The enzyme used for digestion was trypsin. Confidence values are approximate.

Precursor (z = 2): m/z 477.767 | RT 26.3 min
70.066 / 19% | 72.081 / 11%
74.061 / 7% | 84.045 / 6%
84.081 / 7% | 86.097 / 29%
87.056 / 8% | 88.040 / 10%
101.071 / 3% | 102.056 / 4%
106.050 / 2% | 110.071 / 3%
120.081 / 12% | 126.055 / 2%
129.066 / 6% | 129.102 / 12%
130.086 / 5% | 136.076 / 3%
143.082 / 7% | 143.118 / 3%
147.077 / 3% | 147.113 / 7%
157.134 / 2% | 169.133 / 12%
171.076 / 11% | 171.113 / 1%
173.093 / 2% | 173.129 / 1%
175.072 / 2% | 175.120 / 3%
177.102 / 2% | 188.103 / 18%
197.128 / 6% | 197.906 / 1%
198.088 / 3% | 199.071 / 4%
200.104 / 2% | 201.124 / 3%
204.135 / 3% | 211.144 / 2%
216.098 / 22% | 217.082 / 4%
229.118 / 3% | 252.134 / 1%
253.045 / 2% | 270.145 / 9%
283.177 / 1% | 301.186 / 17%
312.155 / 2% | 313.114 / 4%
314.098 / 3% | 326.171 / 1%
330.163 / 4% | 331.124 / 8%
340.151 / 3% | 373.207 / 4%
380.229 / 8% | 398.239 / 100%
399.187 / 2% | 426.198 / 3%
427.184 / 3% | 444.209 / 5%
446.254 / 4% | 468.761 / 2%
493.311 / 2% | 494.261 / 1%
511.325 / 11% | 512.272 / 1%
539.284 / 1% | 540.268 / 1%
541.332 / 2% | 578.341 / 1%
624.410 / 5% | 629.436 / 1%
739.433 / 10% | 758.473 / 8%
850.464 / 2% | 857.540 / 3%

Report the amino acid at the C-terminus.
Lysine [K].

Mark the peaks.
70.066 [imm. P], 74.061 [imm. T], 84.081 [imm. K-NH3], 86.097 [imm. L/I], 87.056 [a(1)+], 88.040 [imm. D], 129.102 [y(1)-H2O+], 130.086 [y(1)-NH3+], 147.113 [y(1)+], 188.103 [a(2)+], 198.088 [b(2)-H2O+], 199.071 [b(2)-NH3+], 201.124 [DL-CO internal], 204.135 [y(2)+], 211.144 [LP internal], 216.098 [b(2)+], 217.082 [TD internal], 229.118 [DL internal], 252.134 [PPG internal], 283.177 [y(3)-H2O+], 301.186 [y(3)+], 312.155 [TDL-H2O internal], 313.114 [b(3)-H2O+], 314.098 [b(3)-NH3+], 330.163 [TDL internal], 331.124 [b(3)+], 380.229 [y(4)-H2O+], 398.239 [y(4)+], 426.198 [b(4)-H2O+], 427.184 [b(4)-NH3+], 444.209 [b(4)+], 468.761 [p-H2O++], 511.325 [y(5)+], 539.284 [b(5)-H2O+], 540.268 [b(5)-NH3+], 624.410 [y(6)+], 739.433 [y(7)+]

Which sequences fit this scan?
NTDLLPPGK
Confidence in the match: very high
Lower-ranked matches: -

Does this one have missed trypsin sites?
None were missed.

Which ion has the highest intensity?
The peak at m/z 398.239 belongs to y(4)+, i.e. the last 4 residues (PPGK), charge 1+.